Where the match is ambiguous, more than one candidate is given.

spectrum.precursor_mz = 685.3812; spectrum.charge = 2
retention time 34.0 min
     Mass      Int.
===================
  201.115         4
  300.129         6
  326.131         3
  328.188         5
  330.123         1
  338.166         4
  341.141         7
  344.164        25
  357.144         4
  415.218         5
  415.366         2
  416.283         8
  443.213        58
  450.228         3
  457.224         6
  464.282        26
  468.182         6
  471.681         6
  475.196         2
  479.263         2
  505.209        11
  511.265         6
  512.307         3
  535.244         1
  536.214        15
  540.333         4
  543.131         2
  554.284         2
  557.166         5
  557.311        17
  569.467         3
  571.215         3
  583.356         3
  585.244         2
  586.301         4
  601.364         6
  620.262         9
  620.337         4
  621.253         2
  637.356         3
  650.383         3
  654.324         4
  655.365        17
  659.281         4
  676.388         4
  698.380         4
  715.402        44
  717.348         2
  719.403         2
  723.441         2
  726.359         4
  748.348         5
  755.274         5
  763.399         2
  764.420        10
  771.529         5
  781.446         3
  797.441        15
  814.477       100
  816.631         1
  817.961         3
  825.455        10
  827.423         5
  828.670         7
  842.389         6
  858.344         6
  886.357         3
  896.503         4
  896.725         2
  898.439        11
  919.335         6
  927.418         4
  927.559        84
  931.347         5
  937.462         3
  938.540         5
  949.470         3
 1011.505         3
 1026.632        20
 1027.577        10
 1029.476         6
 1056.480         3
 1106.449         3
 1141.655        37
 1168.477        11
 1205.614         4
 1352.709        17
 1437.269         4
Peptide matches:
* DIDVLVNNAGLVK | 99%
Elemental formula: C60H104N16O20; Calculated monoisotopic mass: 1368.7613 Da; Mass error: -9.8 ppm; Matched intensity: 56%; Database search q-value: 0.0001; From protein: NAD(P)-binding protein (PDIGIT_LOCUS15416, A0A9W4UTS8); Position in protein: 141-153
What each peak is:
  814.477 y8
  927.559 y9
  443.213 b4
  715.402 y7
  1141.655 y11
  464.282 y9++
  1026.632 y10
  655.365 b6
  797.441 y8-NH3
  416.283 y4
  601.364 y6
  300.129 internal NNA
  328.188 internal IDV
  415.218 a4
  698.380 y7-NH3
  676.388 precursor-H2O++
  937.462 b9-NH3
  637.356 b6-H2O
  326.131 b3-H2O
  1011.505 b10

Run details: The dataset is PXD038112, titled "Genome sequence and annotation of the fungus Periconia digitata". The biological source of the sample is Periconia digitata. Experimental condition: strain: Y3 (CNCM I-4278); material: mycelium. Digestion of the proteins employed trypsin. Data were collected on timsTOF Pro.